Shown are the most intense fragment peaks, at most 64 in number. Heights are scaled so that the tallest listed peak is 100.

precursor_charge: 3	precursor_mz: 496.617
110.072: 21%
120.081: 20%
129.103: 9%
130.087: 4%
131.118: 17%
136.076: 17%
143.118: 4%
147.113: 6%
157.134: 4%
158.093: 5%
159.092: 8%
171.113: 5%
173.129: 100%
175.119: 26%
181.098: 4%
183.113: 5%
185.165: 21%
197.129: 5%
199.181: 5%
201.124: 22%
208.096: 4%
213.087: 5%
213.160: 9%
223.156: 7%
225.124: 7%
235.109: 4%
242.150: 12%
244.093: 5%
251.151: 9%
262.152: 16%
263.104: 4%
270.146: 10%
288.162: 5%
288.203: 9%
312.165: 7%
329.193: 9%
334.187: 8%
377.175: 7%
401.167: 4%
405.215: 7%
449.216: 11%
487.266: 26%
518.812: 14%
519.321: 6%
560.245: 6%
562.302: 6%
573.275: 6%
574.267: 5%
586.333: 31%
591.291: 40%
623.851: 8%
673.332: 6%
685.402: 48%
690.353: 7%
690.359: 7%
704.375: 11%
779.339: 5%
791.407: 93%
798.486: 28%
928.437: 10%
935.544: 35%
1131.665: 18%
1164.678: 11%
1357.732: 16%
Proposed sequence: LQDPVHIVVGTPGR
Certainty: 0.99
Modifications: none
Elemental formula: C66H110N20O19
Monoisotopic mass: 1486.8256 Da
Intensity explained: 36%
Bond coverage: 9 of 13
Protein match: ATP-dependent RNA helicase DHH1 (SMACR_06365, A0A8S8ZH69)
Location: 160-173
Protein's organism: Sordaria macrospora
Neutral mass: 1486.829 Da
Stretches of unproven order: L1-Q2, P4-V5, G10-T11, P12-G13
Ion assignments: 685.402 is y7, 935.544 is y9, 586.333 is y6, 798.486 is y8, 487.266 is y5, 175.119 is y1, 110.072 is H immonium, 1131.665 is y11, 1357.732 is y13-NH3, 242.150 is b2, 449.216 is internal-DPVH, 329.193 is y3, 334.187 is internal-PVH, 623.851 is y12^2+, 312.165 is y3-NH3, 225.124 is b2-NH3, 690.359 is b6, 673.332 is b6-NH3, 158.093 is y1-NH3

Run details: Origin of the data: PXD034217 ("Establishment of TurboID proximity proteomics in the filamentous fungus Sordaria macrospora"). The sample was prepared from Sordaria macrospora. Sample conditions: material: mycelium; medium: Sordaria Westergaard's medium with 50 nM biotin and 40 mg/L arginine; time: 4 days growth; treatment: biotin boost 10 µM, 30 min; extract: biotin affinity purification (Strep-Tactin). The peptides result from digestion with trypsin. For these measurements the instrument was Q Exactive HF. Peaks come from MaxQuant's processed lists, in which most multiply charged fragments are given as 1+.